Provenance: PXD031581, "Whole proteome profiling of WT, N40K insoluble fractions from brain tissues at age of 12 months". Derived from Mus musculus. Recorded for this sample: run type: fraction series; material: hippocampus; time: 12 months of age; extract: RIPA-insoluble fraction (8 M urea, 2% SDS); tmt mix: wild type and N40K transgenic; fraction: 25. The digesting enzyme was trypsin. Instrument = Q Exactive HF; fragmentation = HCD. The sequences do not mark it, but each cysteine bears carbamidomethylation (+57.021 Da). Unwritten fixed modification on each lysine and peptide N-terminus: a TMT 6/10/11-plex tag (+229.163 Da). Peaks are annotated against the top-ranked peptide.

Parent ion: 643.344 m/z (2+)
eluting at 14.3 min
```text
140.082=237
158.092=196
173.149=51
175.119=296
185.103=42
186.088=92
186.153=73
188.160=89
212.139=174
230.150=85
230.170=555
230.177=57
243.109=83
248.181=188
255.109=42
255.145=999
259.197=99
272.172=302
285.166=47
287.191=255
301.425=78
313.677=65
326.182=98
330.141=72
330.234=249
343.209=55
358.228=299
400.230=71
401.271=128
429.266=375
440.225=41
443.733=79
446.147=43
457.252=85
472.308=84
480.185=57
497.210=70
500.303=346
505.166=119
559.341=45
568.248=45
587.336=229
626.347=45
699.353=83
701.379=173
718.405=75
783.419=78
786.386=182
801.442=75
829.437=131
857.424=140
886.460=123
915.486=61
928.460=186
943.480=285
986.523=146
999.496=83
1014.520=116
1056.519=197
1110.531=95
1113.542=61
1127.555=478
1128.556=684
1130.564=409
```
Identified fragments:
y1+: 175.119
y2+: 272.172
y3+: 343.209
y4+: 400.230
y5+: 457.252
y8+: 699.353
y9+: 786.386
y10+: 857.424
y11+: 928.460
y12+: 999.496
b1+: 287.191
b2+: 358.228
b3+: 429.266
b4+: 500.303
b5+: 587.336
b7+: 701.379
b8+: 829.437
b9+: 886.460
b10+: 943.480
b11+: 1014.520
y1-NH3+: 158.092
y2-NH3+: 255.145
y3-NH3+: 326.182
y5-NH3+: 440.225
b6-H2O+: 626.347
a1+: 259.197
a2+: 330.234
a3+: 401.271
a4+: 472.308
a5+: 559.341
a8+: 801.442
a10+: 915.486
a11+: 986.523
internal GQ: 186.088
internal GGQ: 243.109
internal SGGQ: 330.141
cleaved tag: 230.170
Ranked matches:
- GAAASGGQGGAPR (almost certain)
Formula: C49[13C]4H89N18[15N]O18
Share of listed intensity explained: 65%
Bonds covered: 11 of 12
From protein: Tubby protein (Tub, P50586)
Residues: 112-124
Taxon: Mus musculus
Neutral mass: 1284.673 Da